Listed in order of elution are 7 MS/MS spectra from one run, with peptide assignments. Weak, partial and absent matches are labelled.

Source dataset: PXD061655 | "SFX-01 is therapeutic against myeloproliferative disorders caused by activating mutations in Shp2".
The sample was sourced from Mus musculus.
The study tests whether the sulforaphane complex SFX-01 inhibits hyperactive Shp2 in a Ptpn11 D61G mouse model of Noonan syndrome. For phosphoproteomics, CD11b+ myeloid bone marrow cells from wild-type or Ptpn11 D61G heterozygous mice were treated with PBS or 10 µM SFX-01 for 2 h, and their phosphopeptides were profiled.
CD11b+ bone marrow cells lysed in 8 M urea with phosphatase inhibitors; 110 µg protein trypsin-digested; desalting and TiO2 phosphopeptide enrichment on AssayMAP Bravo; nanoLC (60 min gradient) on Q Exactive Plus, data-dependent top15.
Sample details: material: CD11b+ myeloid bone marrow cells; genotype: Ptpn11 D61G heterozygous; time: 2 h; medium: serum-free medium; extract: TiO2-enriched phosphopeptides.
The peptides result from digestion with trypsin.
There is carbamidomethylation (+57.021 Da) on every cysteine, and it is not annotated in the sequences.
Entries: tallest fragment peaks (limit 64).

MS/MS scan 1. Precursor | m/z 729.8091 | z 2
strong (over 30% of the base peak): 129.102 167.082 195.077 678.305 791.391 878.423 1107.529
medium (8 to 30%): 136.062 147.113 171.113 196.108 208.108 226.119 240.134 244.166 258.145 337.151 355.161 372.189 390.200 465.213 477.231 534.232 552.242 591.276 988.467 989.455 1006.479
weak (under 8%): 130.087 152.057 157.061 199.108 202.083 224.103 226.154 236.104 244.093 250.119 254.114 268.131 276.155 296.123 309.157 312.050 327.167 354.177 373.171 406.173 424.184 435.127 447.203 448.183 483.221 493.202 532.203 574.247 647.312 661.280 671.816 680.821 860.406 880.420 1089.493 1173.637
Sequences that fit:
#1 SS(ph)PTQSLSNSNEK 0.90
#2 S(ph)SPTQSLSNSNEK 0.05
Fragment ions, taking the likeliest candidate:
| m/z | ion |
|---|---|
| 147.113 | y1 |
| 276.155 | y2 |
| 390.200 | y3 |
| 477.231 | y4 |
| 591.276 | y5 |
| 678.305 | y6 |
| 791.391 | y7 |
| 878.423 | y8 |
| 1006.479 | y9 |
| 1107.529 | y10 |
| 129.102 | y1-H2O |
| 130.087 | y1-NH3 |
| 258.145 | y2-H2O |
| 372.189 | y3-H2O |
| 373.171 | y3-NH3 |
| 574.247 | y5-NH3 |
| 661.280 | y6-NH3 |
| 860.406 | y8-H2O |
| 988.467 | y9-H2O |
| 989.455 | y9-NH3 |
| 157.061 | b2-H3PO4 |
| 254.114 | b3-H3PO4 |
| 355.161 | b4-H3PO4 |
| 435.127 | b4-H2O |
| 483.221 | b5-H3PO4 |
| 680.821 | parent-H3PO4++ |
| 171.113 | internal PT-CO |
| 199.108 | internal PT |
| 202.083 | internal SN |
| 244.093 | internal NE |
| 309.157 | internal PTQ-H2O |
| 327.167 | internal PTQ |

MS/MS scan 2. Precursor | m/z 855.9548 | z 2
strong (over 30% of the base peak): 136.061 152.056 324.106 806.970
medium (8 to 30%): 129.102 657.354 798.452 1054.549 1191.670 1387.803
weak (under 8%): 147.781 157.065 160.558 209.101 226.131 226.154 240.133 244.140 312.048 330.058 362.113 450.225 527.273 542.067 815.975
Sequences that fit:
#1 RS(ph)PVPARPLPPTSQK 0.60
Fragment ions:
| m/z | ion |
|---|---|
| 657.354 | y6 |
| 1191.670 | y11 |
| 1387.803 | y13 |
| 324.106 | b2 |
| 1054.549 | b9 |
| 129.102 | y1-H2O |
| 226.131 | b2-H3PO4 |
| 806.970 | parent-H3PO4++ |

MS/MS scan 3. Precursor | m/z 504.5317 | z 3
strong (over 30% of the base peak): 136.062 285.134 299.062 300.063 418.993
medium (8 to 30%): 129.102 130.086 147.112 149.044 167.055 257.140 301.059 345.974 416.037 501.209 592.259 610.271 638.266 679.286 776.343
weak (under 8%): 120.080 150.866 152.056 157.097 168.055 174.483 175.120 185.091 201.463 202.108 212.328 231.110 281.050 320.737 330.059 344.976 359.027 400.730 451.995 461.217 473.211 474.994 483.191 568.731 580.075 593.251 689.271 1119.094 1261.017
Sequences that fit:
#1 HFSEHPSMS(ph)NMK 0.85
#2 HFSEHPS(ph)MSNMK 0.10
Fragment ions, taking the likeliest candidate:
| m/z | ion |
|---|---|
| 147.112 | y1 |
| 285.134 | b2 |
| 501.209 | b4 |
| 638.266 | b5 |
| 129.102 | y1-H2O |
| 130.086 | y1-NH3 |
| 461.217 | y4-H3PO4 |
| 231.110 | y4-H3PO4++ |
| 592.259 | y5-H3PO4 |
| 679.286 | y6-H3PO4 |
| 776.343 | y7-H3PO4 |
| 483.191 | b4-H2O |
| 568.731 | b10-H3PO4++ |
| 257.140 | a2 |
| 473.211 | a4 |
| 610.271 | a5 |
| 120.080 | Imm-F |

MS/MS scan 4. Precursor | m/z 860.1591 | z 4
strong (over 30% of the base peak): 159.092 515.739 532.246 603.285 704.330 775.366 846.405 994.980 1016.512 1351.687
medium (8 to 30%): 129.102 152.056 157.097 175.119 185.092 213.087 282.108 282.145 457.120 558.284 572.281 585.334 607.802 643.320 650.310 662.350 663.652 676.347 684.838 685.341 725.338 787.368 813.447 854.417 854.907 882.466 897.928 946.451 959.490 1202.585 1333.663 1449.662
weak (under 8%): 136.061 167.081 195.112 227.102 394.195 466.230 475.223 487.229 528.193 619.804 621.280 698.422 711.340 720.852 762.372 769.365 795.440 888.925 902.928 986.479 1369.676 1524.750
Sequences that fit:
#1 KKGDGVLDS(ph)PDSGLPPSPSPSHWGLAATAGGGGER 0.90
#2 KKGDGVLDSPDS(ph)GLPPSPSPSHWGLAATAGGGGER 0.05
Fragment ions, taking the likeliest candidate:
| m/z | ion |
|---|---|
| 175.119 | y1 |
| 475.223 | y5 |
| 532.246 | y6 |
| 603.285 | y7 |
| 704.330 | y8 |
| 775.366 | y9 |
| 846.405 | y10 |
| 959.490 | y11 |
| 1016.512 | y12 |
| 1202.585 | y13 |
| 762.372 | y16++ |
| 854.417 | y18++ |
| 897.928 | y19++ |
| 946.451 | y20++ |
| 994.980 | y21++ |
| 663.652 | y21+++ |
| 129.102 | b2++ |
| 585.334 | b6 |
| 698.422 | b7 |
| 813.447 | b8 |
| 1449.662 | b14 |
| 725.338 | b14++ |
| 888.925 | y19-H2O++ |
| 986.479 | y21-NH3++ |
| 795.440 | b8-H2O |
| 882.466 | b9-H3PO4 |
| 619.804 | b13-H3PO4++ |
| 1351.687 | b14-H3PO4 |
| 676.347 | b14-H3PO4++ |
| 157.097 | internal GV |
| 167.081 | internal PS-H2O |
| 185.092 | internal PS |
| 195.112 | internal PP |
| 213.087 | internal PD |
| 282.145 | internal PPS |
| 466.230 | internal PPSPS |
| 159.092 | Imm-W |

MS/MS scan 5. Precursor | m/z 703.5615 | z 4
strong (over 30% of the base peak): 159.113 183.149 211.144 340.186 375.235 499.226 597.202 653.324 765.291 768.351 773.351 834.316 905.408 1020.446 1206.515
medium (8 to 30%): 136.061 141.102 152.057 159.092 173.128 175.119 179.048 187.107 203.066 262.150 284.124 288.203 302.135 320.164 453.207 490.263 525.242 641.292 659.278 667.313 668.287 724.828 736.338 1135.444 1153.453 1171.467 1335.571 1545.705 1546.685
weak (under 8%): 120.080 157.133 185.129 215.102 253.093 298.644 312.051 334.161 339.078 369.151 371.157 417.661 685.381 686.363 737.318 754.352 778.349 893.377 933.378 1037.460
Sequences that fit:
#1 SGRDT(ph)PASVDSIPLEWDHDYDLSR 0.85
#2 S(ph)GRDTPASVDSIPLEWDHDYDLSR 0.10
Fragment ions, taking the likeliest candidate:
| m/z | ion |
|---|---|
| 175.119 | y1 |
| 262.150 | y2 |
| 375.235 | y3 |
| 490.263 | y4 |
| 653.324 | y5 |
| 768.351 | y6 |
| 905.408 | y7 |
| 453.207 | y7++ |
| 1020.446 | y8 |
| 1206.515 | y9 |
| 1335.571 | y10 |
| 668.287 | y10++ |
| 724.828 | y11++ |
| 1545.705 | y12 |
| 773.351 | y12++ |
| 597.202 | b5 |
| 765.291 | b7 |
| 1153.453 | b11 |
| 659.278 | y10-H2O++ |
| 499.226 | b5-H3PO4 |
| 298.644 | b6-H3PO4++ |
| 667.313 | b7-H3PO4 |
| 334.161 | b7-H3PO4++ |
| 754.352 | b8-H3PO4 |
| 834.316 | b8-H2O |
| 417.661 | b8-H2O++ |
| 933.378 | b9-H2O |
| 1135.444 | b11-H2O |
| 159.113 | internal SV-CO |
| 183.149 | internal IP-CO |
| 187.107 | internal SV |
| 203.066 | internal DS |
| 211.144 | internal IP |
| 215.102 | internal VD |
| 253.093 | internal DH |
| 284.124 | internal SVD-H2O |
| 302.135 | internal SVD |
| 340.186 | internal PLE |
| 641.292 | internal PLEWD |
| 778.349 | internal PLEWDH |
| 159.092 | Imm-W |

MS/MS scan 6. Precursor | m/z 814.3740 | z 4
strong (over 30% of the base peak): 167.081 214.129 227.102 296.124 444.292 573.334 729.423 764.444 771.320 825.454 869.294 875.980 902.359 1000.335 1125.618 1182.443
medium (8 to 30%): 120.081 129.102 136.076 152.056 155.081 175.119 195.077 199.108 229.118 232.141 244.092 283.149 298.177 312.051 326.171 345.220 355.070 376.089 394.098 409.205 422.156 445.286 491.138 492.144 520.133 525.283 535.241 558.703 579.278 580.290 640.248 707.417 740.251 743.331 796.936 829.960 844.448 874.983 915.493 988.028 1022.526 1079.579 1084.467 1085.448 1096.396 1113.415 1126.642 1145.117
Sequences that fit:
#1 RGS(ph)MNNEMLS(ph)PEVGPVRDPLADGVEVLGR 0.99
Fragment ions:
| m/z | ion |
|---|---|
| 175.119 | y1 |
| 232.141 | y2 |
| 345.220 | y3 |
| 444.292 | y4 |
| 573.334 | y5 |
| 729.423 | y7 |
| 844.448 | y8 |
| 915.493 | y9 |
| 1125.618 | y11 |
| 796.936 | y15++ |
| 825.454 | y16++ |
| 874.983 | y17++ |
| 988.028 | y19++ |
| 214.129 | b2 |
| 740.251 | b6 |
| 869.294 | b7 |
| 1000.335 | b8 |
| 1113.415 | b9 |
| 283.149 | b3-H3PO4 |
| 771.320 | b7-H3PO4 |
| 902.359 | b8-H3PO4 |
| 1096.396 | b9-NH3 |
| 1182.443 | b10-H3PO4 |
| 640.248 | b11-H3PO4++ |
| 155.081 | internal GP |
| 199.108 | internal PE-CO |
| 227.102 | internal PE |
| 229.118 | internal EV |
| 244.092 | internal NE |
| 326.171 | internal PEV |
| 376.089 | internal S(ph)PE-H2O |
| 394.098 | internal S(ph)PE |

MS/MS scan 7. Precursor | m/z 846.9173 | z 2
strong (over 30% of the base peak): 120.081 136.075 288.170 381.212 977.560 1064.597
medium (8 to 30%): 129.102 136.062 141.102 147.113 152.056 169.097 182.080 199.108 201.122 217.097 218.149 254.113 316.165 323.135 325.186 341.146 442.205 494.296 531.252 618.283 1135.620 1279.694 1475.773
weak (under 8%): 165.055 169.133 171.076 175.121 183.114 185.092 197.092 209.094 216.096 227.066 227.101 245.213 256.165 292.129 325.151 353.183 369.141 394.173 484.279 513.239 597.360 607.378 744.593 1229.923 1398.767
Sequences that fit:
#1 FS(ph)VGSASPSSVLLYAK 0.95
Fragment ions:
| m/z | ion |
|---|---|
| 147.113 | y1 |
| 218.149 | y2 |
| 381.212 | y3 |
| 494.296 | y4 |
| 607.378 | y5 |
| 977.560 | y9 |
| 1064.597 | y10 |
| 1279.694 | y13 |
| 129.102 | y1-H2O |
| 201.122 | y2-NH3 |
| 217.097 | b2-H3PO4 |
| 316.165 | b3-H3PO4 |
| 531.252 | b6-H3PO4 |
| 618.283 | b7-H3PO4 |
| 185.092 | internal SP |
| 216.096 | internal GSA |
| 484.279 | internal PSSVL |
| 597.360 | internal PSSVLL |
| 120.081 | Imm-F |
| 136.075 | Imm-Y |